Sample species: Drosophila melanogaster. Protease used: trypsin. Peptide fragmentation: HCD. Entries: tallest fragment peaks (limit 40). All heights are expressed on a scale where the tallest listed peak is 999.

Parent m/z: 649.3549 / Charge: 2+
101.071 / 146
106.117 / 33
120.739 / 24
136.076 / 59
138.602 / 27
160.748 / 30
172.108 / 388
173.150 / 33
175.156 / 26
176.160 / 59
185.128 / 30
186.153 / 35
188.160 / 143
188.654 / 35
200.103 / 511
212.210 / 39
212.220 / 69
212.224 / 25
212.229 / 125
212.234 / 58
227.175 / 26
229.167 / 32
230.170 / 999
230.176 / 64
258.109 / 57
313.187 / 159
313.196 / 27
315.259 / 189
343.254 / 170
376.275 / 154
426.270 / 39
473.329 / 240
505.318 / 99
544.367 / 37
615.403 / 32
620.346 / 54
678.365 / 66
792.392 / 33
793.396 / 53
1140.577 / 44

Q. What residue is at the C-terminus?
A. That is lysine (K).

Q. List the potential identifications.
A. [+229.1629]-LYGDDEK[+229.1629]
Confidence: confident

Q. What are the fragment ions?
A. 136.076 is Imm-Y, 230.170 is tag ion, 315.259 is a1, 343.254 is b1, 376.275 is y1, 505.318 is y2, 620.346 is y3, 678.365 is b4, 792.392 is y5, 793.396 is b5